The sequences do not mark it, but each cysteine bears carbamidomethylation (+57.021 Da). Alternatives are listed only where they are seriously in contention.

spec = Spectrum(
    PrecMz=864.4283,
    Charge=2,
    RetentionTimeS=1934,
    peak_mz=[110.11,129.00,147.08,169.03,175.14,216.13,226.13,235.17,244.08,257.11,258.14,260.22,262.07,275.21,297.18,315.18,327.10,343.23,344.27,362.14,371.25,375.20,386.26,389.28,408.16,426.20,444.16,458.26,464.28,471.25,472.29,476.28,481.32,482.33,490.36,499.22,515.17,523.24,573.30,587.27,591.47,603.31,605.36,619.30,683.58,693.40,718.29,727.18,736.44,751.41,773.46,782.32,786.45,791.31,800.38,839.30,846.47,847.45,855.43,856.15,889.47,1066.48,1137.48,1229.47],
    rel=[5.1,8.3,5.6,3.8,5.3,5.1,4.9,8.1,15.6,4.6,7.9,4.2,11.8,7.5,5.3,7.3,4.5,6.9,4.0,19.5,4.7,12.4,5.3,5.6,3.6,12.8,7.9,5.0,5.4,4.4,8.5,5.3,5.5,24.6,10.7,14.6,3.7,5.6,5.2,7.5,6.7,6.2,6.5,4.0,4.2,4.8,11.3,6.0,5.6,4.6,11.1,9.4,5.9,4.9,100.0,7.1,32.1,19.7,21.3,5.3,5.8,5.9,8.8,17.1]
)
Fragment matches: y1 +K at 147.08 | y2 +Q at 275.21 | y3 +S at 362.14 | y4 +H at 499.22 | y7 +PQD at 839.30 | y9 +AR at 1066.48 | y10 +A at 1137.48 | y12^2+ +TF at 693.40 | y15^2+ +GGV at 800.38 | b3 +[+42.0106]-SGG at 244.08 | b4 +V at 343.23 | b5 +T at 444.16 | b9 at 889.47 | b12 +PQD at 1229.47 | y1-H2O at 129.00 | y2-H2O at 257.11 | y2-NH3 at 258.14 | b2-H2O at 169.03 | b3-H2O at 226.13 | b5-H2O at 426.20 | b6-H2O at 573.30 | b14-H2O^2+ at 718.29 | b15-H2O^2+ at 782.32 | a3 at 216.13 | a4 at 315.18 | prec-H2O^2+ at 855.43 | imm. H at 110.11
Matches:
  [+42.0106]-SGGVTFAARPQDHSQK (0.85)
Molecular formula: C73H114N24O25 | Precursor mass error: +1.9 ppm | Precursor neutral mass: 1726.842 Da | Order not shown by the fragments: A8-R9, P10-D12

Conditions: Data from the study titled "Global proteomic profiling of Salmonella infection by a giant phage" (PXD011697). Biological source: Salmonella phage SPN3US. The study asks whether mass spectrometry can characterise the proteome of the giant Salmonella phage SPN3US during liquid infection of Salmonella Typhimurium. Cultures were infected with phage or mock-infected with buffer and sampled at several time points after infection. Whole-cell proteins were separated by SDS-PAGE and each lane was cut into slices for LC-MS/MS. Proteins were cut into peptides with trypsin. Run on Orbitrap Fusion Lumos. Expect fragment mass errors of up to 0.5 m/z.